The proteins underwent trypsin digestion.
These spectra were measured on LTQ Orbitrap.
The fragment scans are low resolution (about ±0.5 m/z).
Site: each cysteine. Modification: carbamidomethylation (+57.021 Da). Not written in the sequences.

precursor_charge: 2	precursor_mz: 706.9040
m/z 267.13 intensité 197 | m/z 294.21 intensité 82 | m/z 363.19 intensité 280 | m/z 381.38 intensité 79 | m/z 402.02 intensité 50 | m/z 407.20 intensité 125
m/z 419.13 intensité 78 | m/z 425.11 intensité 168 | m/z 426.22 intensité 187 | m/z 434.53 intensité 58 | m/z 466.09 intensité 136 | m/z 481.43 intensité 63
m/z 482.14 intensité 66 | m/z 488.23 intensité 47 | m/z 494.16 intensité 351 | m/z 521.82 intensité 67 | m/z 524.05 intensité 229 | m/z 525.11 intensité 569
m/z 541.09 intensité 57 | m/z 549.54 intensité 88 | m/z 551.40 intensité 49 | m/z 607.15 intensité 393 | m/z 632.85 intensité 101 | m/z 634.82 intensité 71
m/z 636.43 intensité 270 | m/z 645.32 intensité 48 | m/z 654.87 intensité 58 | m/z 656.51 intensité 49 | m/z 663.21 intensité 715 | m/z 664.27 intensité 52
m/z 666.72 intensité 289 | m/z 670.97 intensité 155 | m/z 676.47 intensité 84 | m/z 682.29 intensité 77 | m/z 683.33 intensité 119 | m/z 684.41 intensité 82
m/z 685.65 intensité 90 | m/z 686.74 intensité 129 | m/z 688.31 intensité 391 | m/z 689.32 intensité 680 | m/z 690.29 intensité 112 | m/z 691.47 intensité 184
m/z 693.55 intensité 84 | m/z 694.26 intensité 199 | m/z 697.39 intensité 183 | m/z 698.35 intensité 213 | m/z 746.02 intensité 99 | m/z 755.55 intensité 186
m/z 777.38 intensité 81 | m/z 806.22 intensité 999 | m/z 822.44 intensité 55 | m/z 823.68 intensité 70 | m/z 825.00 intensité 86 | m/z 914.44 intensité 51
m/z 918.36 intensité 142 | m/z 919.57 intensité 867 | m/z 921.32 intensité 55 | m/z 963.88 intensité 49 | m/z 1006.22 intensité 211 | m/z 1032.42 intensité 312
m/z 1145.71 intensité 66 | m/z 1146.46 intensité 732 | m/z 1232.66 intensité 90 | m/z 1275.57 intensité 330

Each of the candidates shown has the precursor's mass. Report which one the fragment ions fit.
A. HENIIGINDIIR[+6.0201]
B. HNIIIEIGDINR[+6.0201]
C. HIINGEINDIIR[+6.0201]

The answer is A, HENIIGINDIIR[+6.0201].

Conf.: almost certain, 99%
Ions assigned: b2 at 267.13, y2 at 294.21, y3 at 407.20, a4 at 466.09, b4 at 494.16, b5 at 607.15, y5 at 636.43, b7 at 777.38, y7 at 806.22, y8 at 919.57, b9 at 1006.22, y9 at 1032.42, y10 at 1146.46, b11 at 1232.66, y11 at 1275.57